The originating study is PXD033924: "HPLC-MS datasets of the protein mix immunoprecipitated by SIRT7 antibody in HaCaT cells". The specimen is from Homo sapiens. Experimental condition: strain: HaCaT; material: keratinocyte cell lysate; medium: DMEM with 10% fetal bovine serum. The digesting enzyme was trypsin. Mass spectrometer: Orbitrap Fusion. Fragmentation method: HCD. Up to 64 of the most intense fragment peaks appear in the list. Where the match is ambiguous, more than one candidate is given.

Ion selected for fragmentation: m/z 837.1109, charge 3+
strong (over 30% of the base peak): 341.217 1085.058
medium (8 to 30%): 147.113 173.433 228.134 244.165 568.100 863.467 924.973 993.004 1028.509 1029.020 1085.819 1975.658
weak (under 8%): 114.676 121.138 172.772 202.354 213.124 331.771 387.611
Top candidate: LNLLAHSRPPVPEWDISQDPPK
Conf.: probable
Mods: none
Formula: C114H177N31O33
Error: -0.7 ppm
Share of listed intensity explained: 61%
Backbone bonds with an ion: 7 of 21
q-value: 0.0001
Protein: Nucleolar protein 6 (NOL6, Q9H6R4)
Precursor neutral mass: 2508.311 Da
Fragment matches: {"147.113": "y1", "244.165": "y2", "993.004": "y17++", "1028.509": "y18++", "228.134": "b2", "341.217": "b3", "1085.058": "b19++"}